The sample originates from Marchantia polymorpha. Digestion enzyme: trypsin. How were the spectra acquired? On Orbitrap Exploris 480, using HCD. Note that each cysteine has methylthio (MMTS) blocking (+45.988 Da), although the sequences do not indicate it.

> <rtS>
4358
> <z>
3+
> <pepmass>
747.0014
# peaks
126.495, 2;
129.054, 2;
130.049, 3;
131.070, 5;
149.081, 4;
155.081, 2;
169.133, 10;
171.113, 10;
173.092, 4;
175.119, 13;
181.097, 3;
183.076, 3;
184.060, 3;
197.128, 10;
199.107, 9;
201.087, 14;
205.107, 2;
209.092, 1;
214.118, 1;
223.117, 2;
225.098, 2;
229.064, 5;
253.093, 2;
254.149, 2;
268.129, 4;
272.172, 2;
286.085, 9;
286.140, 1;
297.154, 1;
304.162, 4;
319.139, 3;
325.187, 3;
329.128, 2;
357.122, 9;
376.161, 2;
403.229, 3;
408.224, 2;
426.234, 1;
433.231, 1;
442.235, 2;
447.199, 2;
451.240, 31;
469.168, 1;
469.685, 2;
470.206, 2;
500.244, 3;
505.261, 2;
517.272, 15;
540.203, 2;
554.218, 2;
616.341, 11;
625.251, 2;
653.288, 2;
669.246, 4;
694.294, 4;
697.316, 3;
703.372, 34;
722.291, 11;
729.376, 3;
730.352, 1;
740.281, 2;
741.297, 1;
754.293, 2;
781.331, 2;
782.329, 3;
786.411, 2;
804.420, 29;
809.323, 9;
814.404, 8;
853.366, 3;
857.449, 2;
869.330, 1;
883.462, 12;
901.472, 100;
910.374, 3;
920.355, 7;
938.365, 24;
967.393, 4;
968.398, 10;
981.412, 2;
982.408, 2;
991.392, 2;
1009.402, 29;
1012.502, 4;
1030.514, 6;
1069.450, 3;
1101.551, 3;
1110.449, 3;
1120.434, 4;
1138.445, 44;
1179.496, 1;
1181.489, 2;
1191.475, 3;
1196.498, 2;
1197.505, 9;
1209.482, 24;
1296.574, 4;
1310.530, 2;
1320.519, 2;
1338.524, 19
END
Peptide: MN(-nh3)GALDHSEAEAEPTSVNVER
Estimated probability: 70%
Fragment assignments:
- 171.113: int. PT-CO
- 173.092: int. EA-CO
- 175.119: y1
- 181.097: int. PT-H2O
- 183.076: int. EA-H2O
- 199.107: int. PT
- 201.087: int. EA
- 214.118: int. VN
- 225.098: int. HS
- 229.064: b2
- 253.093: int. DH
- 268.129: int. PTS-H2O
- 286.085: b3
- 286.140: int. PTS
- 304.162: y2
- 329.128: a4
- 357.122: b4
- 403.229: y3
- 442.235: y8-H2O(2+)
- 451.240: y8(2+)
- 469.168: int. DHSE
- 469.685: b9(2+)
- 470.206: b5
- 500.244: y4-NH3
- 517.272: y4
- 616.341: y5
- 694.294: a7
- 703.372: y6
- 722.291: b7
- 781.331: a8
- 786.411: y7-H2O
- 804.420: y7
- 809.323: b8
- 883.462: y8-H2O
- 901.472: y8
- 910.374: b18-NH3(2+)
- 920.355: b9-H2O
- 938.365: b9
- 981.412: a10
- 982.408: a10 M+1
- 991.392: b10-H2O
- 1009.402: b10
- 1012.502: y9-H2O
- 1030.514: y9
- 1101.551: y10
- 1110.449: a11
- 1120.434: b11-H2O
- 1138.445: b11
- 1181.489: a12
- 1191.475: b12-H2O
- 1209.482: b12
- 1310.530: a13
- 1320.519: b13-H2O
- 1338.524: b13